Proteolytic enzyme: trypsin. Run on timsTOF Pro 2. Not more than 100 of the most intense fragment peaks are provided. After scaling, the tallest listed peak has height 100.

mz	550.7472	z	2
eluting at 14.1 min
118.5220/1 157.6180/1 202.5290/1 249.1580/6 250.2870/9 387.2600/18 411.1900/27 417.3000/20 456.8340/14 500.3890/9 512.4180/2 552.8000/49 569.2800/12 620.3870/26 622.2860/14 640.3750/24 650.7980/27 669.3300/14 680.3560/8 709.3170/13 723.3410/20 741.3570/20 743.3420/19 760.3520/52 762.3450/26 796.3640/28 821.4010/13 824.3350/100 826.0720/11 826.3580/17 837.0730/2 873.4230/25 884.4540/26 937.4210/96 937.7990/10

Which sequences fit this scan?
  YLDSAM[Oxidation]QEK: 0.99

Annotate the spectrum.
249.1580 = a(2) | 622.2860 = y(5) | 709.3170 = y(6) | 760.3520 = y(7)-CH4SO | 824.3350 = y(7) | 937.4210 = y(8)

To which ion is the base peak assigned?
The ion at m/z 824.3350 is y(7), corresponding to the last 7 residues (DSAMQEK), charge 1+.

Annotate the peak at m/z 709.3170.
mz=709.3170; ion=y(6); description=the last 6 residues (SAMQEK), charge 1+

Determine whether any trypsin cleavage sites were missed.
None.

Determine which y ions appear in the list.
y5, y6, y7 and y8.